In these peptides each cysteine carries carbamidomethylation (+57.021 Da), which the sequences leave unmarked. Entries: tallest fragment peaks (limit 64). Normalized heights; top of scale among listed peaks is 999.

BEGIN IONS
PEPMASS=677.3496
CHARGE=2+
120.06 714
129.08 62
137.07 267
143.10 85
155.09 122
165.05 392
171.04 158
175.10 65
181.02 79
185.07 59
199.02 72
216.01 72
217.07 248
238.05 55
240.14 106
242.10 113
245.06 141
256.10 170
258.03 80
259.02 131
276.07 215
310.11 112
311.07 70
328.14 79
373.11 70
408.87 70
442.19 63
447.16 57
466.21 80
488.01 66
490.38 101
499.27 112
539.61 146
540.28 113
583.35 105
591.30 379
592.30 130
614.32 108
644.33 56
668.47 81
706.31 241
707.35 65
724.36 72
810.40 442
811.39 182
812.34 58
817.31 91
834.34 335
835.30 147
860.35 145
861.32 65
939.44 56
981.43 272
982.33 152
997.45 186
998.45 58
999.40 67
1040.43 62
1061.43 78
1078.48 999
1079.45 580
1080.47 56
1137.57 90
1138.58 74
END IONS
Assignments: 137.07 (y1-18), 143.10 (a2), 155.09 (y1), 171.04 (b2), 238.05 (y2-18), 240.14 (b3-18), 256.10 (y2), 258.03 (b3), 442.19 (y4), 466.21 (a5), 490.38 (y9-18^2+), 499.27 (y9^2+), 583.35 (y11-18^2+), 644.33 (y6), 668.47 (prec-18^2+), 860.35 (y8), 861.32 (y8 M+1), 981.43 (b10-18), 982.33 (b10-18 M+1), 997.45 (y9), 998.45 (y9 M+1), 999.40 (b10)
Proposed peptides:
1. GLSVHTDMASVTK[+8.0142] [99%]
Elemental formula: C50[13C]6H96N14[15N]2O20S; Theoretical neutral mass: 1352.6849 Da; Precursor error: -0.2 ppm; Explained intensity: 26%; Neutral mass: 1352.685 Da

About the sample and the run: This one is from Homo sapiens. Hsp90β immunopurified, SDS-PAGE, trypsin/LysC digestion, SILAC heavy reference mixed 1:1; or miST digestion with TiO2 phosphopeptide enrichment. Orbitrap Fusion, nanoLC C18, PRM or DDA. These spectra were measured on Orbitrap Fusion. Fragment m/z values are accurate only to about 0.5.